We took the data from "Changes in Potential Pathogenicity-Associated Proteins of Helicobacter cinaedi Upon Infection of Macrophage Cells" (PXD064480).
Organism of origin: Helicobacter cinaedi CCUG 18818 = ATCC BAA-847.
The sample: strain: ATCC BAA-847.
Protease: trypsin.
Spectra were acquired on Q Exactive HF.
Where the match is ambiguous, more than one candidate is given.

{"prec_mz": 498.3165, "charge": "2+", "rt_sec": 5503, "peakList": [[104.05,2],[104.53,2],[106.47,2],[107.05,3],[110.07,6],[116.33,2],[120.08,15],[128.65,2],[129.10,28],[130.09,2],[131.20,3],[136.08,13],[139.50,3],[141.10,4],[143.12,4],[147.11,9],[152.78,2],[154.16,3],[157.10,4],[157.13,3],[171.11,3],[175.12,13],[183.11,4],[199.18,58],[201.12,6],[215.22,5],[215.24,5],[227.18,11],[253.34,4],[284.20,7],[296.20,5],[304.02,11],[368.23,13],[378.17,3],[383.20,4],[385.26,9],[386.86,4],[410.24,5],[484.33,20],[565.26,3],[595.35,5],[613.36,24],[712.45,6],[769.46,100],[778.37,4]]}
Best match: LIGVEVPLR 99%
PTMs: none
Mass error: +0.9 ppm
Protein match: NADH-quinone oxidoreductase subunit D (nuoD, A0AAI8MLP0)
Protein's organism: Helicobacter cinaedi
Fragment assignments:
- y1, 175.12
- y3, 385.26
- y4, 484.33
- y5, 613.36
- y7, 769.46
- b2, 227.18
- b3, 284.20
- y3-NH3, 368.23
- a2, 199.18
- int GV-CO, 129.10
- int IG-CO, 143.12
- int GV, 157.10
- int IG, 171.11